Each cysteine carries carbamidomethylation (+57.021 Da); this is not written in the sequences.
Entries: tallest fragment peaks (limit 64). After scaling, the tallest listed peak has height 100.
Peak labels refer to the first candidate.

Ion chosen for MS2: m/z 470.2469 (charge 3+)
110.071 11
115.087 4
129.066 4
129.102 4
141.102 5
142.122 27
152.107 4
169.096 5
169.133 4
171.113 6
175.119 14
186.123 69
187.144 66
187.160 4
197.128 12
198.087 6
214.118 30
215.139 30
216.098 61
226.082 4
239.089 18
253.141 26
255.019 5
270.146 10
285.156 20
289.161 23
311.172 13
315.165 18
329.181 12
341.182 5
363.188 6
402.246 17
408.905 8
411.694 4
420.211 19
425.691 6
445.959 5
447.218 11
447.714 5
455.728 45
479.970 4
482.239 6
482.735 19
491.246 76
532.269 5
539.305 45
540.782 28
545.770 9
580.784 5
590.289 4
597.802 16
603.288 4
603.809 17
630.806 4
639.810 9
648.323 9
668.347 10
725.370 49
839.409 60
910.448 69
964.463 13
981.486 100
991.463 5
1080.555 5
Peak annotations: y1 +R at 175.119, y2 +N at 289.161, y3 +L at 402.246, y4 +H at 539.305, y5 +E at 668.347, y6 +G at 725.370, y6(2+) at 363.188, y7 +N at 839.409, y7(2+) at 420.211, y8 +A at 910.448, y8(2+) at 455.728, y9 +A at 981.486, y9(2+) at 491.246, y10 +V at 1080.555, y10(2+) at 540.782, y11(2+) +N at 597.802, y12(2+) +T at 648.323, b2 +IT at 215.139, b3 +N at 329.181, y7-NH3(2+) at 411.694, y8-NH3(2+) at 447.218, y9-NH3 at 964.463, y9-H2O(2+) at 482.239, y9-NH3(2+) at 482.735, y10-NH3(2+) at 532.269, y12-NH3(2+) at 639.810, b2-H2O at 197.128, b3-H2O at 311.172, a2 at 187.144, int(VA) at 171.113, int(NV-CO) at 186.123, int(TN-H2O) at 198.087, int(NV) at 214.118, int(TN) at 216.098, int(NVA) at 285.156, int(TNV) at 315.165, immonium H at 110.071
Top candidate: ITNVAANGEHLNR (confidence 0.99)
Mods: none | Calculated mass: 1407.7219 Da | Error: -2.1 ppm | Bonds covered: 12 of 12 | Source protein: DET1 homolog (DET1, Q7L5Y6) | Neutral mass: 1407.719 Da | Order not shown by the fragments: none

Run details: This one is from Homo sapiens. Which fragmentation method? HCD.